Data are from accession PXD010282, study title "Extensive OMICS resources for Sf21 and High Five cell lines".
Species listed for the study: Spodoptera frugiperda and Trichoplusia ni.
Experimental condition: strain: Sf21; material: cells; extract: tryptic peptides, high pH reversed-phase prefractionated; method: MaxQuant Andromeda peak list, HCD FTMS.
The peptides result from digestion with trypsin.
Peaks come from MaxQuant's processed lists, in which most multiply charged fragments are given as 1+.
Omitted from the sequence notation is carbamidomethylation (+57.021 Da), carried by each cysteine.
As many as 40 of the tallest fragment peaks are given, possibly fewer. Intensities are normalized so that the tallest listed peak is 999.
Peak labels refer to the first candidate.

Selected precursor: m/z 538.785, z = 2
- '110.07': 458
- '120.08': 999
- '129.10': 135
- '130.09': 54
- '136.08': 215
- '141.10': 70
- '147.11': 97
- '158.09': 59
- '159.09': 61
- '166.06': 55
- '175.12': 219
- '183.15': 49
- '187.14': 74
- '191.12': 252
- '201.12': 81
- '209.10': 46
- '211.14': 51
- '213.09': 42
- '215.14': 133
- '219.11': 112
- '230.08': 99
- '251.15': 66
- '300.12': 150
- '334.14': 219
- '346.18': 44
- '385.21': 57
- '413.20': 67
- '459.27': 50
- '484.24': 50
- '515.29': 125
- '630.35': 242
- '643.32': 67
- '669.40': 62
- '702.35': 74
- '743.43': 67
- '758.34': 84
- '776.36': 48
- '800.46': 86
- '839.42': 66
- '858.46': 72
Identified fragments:
120.08  immonium F
129.10  y(1)-H2O
130.09  y(1)-NH3
147.11  y(1)
183.15  int LP-CO
191.12  a(2)
201.12  y(2)-NH3
211.14  int LP
219.11  b(2)
300.12  int PSD
334.14  b(3)
413.20  int DLPS
484.24  int PSDLA
630.35  y(6)
743.43  y(7)
858.46  y(8)
Proposed sequence: FADLPSDLAK (leaning)